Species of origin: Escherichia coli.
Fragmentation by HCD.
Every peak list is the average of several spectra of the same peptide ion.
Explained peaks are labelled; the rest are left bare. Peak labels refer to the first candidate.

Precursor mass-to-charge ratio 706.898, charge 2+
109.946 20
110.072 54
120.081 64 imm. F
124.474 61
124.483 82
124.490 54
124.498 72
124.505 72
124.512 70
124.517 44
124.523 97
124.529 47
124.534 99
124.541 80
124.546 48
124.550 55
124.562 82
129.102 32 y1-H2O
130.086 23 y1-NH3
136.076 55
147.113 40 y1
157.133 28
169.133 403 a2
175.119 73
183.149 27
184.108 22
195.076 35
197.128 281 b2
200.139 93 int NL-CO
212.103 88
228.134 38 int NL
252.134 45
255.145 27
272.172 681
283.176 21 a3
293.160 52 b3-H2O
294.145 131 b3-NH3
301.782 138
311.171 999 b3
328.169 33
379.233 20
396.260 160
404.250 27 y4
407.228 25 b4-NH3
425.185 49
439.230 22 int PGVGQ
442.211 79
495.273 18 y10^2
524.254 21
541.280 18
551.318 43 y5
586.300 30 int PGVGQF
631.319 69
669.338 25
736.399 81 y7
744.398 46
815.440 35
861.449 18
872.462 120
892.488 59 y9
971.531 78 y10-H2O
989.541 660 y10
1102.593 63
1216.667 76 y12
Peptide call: PVNLPGVGQFSGLK
Confidence: firm, 99%
Modifications: none; Theoretical neutral mass: 1411.7823 Da; Cleavages seen: 8 of 13; Protein: Acetaldehyde dehydrogenase (mhpF, P77580)